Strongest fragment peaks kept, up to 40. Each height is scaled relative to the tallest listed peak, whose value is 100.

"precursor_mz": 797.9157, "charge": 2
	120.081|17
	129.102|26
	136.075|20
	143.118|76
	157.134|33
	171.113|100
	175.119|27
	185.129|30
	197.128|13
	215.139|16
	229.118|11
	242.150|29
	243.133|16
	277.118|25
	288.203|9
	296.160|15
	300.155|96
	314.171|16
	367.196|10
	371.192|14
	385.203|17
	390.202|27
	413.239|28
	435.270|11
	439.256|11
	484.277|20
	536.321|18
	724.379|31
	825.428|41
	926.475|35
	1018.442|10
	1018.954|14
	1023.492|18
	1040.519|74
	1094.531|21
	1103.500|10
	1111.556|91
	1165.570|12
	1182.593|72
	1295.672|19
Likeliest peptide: AVELAANTTGMTFIR
Confidence: confident
Mods: none
Calculated mass: 1593.8185 Da
Precursor error: -1.0 ppm
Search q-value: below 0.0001
Protein: transketolase (NEMVEDRAFT_v1g162417, A7RT86)
Protein positions: 461-475
Organism: Nematostella vectensis
Order not shown by the fragments: A1-V2, G10-M11
Interpreted peaks:
  120.081 immonium F
  143.118 a2
  157.134 int. LA-CO
  171.113 b2
  175.119 y1
  185.129 int. LA
  215.139 int. EL-CO
  229.118 int. VE
  243.133 int. EL
  288.203 y2
  296.160 int. ELA-H2O
  300.155 b3
  314.171 int. ELA
  413.239 b4
  435.270 y3
  484.277 b5
  536.321 y4
  724.379 y6
  825.428 y7
  926.475 y8
  1023.492 y9-NH3
  1040.519 y9
  1094.531 y10-NH3
  1111.556 y10
  1165.570 y11-NH3
  1182.593 y11
  1295.672 y12

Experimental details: The sample was sourced from Nematostella vectensis. Digestion enzyme: trypsin. Instrument: Q Exactive, HCD.